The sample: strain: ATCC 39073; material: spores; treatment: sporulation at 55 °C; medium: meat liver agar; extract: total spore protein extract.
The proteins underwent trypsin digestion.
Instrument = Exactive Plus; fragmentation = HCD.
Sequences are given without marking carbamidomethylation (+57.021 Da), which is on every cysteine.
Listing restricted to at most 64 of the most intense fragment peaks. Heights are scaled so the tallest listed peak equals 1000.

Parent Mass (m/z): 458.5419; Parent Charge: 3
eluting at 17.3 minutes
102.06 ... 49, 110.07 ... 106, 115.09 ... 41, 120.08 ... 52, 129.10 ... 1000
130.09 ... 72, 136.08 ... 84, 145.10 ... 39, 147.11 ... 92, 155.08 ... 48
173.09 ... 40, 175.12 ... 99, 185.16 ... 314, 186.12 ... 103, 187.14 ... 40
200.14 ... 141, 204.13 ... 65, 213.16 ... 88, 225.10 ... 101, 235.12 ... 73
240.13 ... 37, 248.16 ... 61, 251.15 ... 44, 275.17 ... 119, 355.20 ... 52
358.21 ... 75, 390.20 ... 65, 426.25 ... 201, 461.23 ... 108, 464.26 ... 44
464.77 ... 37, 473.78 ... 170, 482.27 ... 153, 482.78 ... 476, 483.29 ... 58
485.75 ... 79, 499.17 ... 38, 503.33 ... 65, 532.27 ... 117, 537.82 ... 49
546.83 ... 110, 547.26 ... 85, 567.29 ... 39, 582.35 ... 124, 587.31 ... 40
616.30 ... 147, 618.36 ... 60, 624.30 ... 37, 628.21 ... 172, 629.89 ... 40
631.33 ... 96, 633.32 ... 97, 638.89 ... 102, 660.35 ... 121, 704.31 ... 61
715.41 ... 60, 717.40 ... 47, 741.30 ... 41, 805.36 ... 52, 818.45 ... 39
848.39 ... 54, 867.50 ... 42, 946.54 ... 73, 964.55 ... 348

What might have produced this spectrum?
SHGCGELTAADAGK 0.99

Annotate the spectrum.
{"y1-H2O": 129.10, "b6": 628.21, "y3": 275.17, "y6": 532.27, "y5": 461.23, "H immonium": 110.07, "y2-H2O": 186.12, "b2": 225.10, "y7": 633.32, "y1": 147.11, "y1-NH3": 130.09, "y2": 204.13, "y4": 390.20, "E immonium": 102.06, "b7": 741.30, "b5": 499.17}
Likely interfering peptide: IFRQDPDTVRK (3+), giving y4 503.33, y5 618.36, b5 660.35, y6 715.41